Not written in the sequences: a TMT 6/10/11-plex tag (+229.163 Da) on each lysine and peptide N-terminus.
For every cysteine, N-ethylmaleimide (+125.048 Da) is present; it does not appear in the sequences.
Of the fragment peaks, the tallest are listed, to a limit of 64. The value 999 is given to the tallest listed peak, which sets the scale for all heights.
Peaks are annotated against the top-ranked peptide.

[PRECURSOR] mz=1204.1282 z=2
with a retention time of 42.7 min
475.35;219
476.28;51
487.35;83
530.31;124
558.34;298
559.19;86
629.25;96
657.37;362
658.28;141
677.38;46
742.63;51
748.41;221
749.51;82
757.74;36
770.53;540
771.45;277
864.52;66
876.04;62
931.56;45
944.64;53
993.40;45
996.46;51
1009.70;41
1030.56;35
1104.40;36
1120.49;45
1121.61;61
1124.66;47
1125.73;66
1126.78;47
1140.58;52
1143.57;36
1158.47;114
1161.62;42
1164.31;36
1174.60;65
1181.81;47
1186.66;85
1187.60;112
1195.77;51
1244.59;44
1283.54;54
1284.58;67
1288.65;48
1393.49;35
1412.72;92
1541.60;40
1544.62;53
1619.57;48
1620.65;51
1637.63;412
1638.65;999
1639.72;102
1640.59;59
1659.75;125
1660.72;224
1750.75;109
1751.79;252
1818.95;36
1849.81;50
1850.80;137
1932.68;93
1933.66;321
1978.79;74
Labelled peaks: 475.35 [y2], 677.38 [y4], 748.41 [y5], 1120.49 [y8], 1283.54 [y9], 1637.63 [y12], 1750.75 [y13], 876.04 [y13^2], 1849.81 [y14], 487.35 [b3], 558.34 [b4], 657.37 [b5], 770.53 [b6], 996.46 [b8], 1124.66 [b9], 1544.62 [b12], 1659.75 [b13], 1932.68 [b16], 530.31 [a4], 629.25 [a5], 742.63 [a6], 476.28 [y2 isotope], 559.19 [b4 isotope], 658.28 [b5 isotope], 749.51 [y5 isotope], 771.45 [b6 isotope]
Top hit: EAGAVLPEQYQEDASDVK (high, 99%)
Chemical formula: C99[13C]8H169N23[15N]2O37; Explained intensity: 50%; From protein: Suppressor of IKBKE 1 (Sike1, Q9CPR7); Protein positions: 45-62; Protein's organism: Mus musculus; Neutral mass: 2406.242 Da; Order not fixed by the main ion series: E1-G3, P7-E8, Q11-E12, S15-D16, V17-K18

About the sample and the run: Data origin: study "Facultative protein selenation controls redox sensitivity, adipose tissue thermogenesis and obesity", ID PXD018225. organism=Mus musculus. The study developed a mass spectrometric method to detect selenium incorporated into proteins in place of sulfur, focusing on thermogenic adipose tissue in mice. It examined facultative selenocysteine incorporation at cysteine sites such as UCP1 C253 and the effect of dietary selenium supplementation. The peptides come from proteins digested with trypsin. Spectra were acquired by CID fragmentation; the instrument was LTQ Orbitrap Velos. The fragment scans are low resolution (about ±0.5 m/z).